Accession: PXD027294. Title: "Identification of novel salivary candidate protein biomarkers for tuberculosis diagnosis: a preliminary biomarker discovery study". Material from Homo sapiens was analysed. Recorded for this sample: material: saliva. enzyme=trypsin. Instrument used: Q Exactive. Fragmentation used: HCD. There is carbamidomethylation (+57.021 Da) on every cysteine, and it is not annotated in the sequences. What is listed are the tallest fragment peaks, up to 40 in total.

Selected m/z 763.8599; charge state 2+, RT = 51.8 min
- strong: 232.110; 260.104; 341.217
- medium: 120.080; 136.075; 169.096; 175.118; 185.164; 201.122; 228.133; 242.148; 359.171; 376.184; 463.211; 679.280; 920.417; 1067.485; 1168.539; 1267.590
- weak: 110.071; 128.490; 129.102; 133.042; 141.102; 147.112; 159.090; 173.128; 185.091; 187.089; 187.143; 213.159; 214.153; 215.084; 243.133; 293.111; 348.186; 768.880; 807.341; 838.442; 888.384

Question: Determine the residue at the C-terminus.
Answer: The residue is lysine (K).

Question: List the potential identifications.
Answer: CVVTFLQSEDGSGK
Confidence: 0.99

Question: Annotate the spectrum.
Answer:
120.08: F immonium
129.10: y1-H2O
133.04: a1
147.11: y1
173.13: VT-CO internal
201.12: VT internal
214.15: LQ-CO internal
232.11: a2
242.15: LQ internal
260.10: b2
348.19: y4
359.17: b3
463.21: y5
679.28: y7
807.34: y8
920.42: y9
1067.49: y10
1168.54: y11
1267.59: y12

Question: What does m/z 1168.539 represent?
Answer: m/z 1168.539 is y11: the last 11 residues (TFLQSEDGSGK), charge 1+.

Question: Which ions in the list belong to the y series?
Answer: y1, y4, y5, y7, y8, y9, y10, y11 and y12.